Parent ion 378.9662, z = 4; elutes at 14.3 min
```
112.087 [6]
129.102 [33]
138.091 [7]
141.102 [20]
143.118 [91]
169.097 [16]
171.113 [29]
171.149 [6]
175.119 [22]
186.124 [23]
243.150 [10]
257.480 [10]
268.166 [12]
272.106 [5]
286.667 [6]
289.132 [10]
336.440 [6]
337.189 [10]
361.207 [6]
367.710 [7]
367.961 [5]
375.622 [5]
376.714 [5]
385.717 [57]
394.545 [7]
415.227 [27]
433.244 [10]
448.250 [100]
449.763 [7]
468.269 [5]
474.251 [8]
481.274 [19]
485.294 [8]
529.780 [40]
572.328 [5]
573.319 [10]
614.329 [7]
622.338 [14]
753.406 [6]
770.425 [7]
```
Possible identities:
1. AVVK[Carbamidomethyl]C[Carbamidomethyl]KPTSPGRR	85%
Molecular formula: C63H113N23O18S; Bond coverage: 10 of 12; Residues the ladder does not order: P10-R12
Peak labels: immonium R-NH3 = 112.087, a2 = 143.118, b2 = 171.113, y1 = 175.119, y4++ = 243.150, y7+++ = 257.480, y5++ = 286.667, internal C[Carbamidomethyl]K = 289.132, y11++++ = 336.440, y6++ = 337.189, y12++++ = 361.207, y7-H2O++ = 376.714, y7++ = 385.717, y10+++ = 415.227, y11+++ = 448.250, y8++ = 449.763, y4-NH3 = 468.269, internal K[Carbamidomethyl]C[Carbamidomethyl]K = 474.251, y12+++ = 481.274, y4 = 485.294, y9++ = 529.780, y5 = 572.328, internal VK[Carbamidomethyl]C[Carbamidomethyl]K = 573.319, y10++ = 622.338, y7-NH3 = 753.406, y7 = 770.425

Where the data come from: Experimental condition: method: data-dependent acquisition. The proteins had been digested by trypsin. Ions fragmented via HCD.